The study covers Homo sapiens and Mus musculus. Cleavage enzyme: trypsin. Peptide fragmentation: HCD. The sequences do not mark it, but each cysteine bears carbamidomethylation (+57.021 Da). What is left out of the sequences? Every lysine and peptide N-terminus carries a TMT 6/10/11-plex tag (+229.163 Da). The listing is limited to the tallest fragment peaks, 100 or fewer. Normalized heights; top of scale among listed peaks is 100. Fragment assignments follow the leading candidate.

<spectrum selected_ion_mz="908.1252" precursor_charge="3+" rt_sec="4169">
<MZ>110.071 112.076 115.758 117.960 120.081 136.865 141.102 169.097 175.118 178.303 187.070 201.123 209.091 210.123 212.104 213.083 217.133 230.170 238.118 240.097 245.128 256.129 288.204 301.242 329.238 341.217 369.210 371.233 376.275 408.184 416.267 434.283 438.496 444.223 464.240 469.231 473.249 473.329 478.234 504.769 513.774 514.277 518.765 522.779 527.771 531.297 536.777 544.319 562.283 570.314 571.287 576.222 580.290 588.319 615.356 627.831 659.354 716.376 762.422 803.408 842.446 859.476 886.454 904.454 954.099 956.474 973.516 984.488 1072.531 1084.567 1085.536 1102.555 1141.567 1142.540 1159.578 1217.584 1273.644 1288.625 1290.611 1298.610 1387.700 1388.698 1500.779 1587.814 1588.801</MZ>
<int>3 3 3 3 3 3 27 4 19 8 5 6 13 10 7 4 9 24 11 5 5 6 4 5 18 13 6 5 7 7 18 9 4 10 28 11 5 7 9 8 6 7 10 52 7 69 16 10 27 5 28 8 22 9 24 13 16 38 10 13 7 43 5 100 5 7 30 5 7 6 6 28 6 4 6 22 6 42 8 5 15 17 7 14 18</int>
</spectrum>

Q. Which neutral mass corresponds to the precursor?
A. In daltons, 2721.354, from (m/z − 1.00728) × 3.

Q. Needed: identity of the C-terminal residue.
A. R, that is, arginine.

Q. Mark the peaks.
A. 175.118 y1 +R, 288.204 y2 +L, 544.319 y5 +QGA, 615.356 y6 +A, 762.422 y7 +F, 859.476 y8 +P, 973.516 y9 +N, 1102.555 y10 +E, 1217.584 y11 +D, 1288.625 y12 +A, 1387.700 y13 +V, 1500.779 y14 +L, 1587.814 y15 +S, 329.238 b1 +V, 416.267 b2 +S, 842.446 y8-NH3, 1085.536 y10-NH3, 570.314 b4-NH3, 301.242 a1, 444.223 int(PFAQ), 120.081 imm. F, 230.170 whole tag, 1388.698 y13 isotope

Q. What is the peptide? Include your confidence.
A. VSNGAGSM[Oxidation]SVSLVADENPFAQGALR
Assignment confidence: almost certain, 99%

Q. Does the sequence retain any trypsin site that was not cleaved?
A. Zero missed sites.

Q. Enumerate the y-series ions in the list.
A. y1, y2, y5, y6, y7, y8, y9, y10, y11, y12, y13, y14 and y15.

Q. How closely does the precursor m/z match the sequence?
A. Calculated m/z: 908.1271; error: -2.1 ppm.

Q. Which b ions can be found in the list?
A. b1 and b2.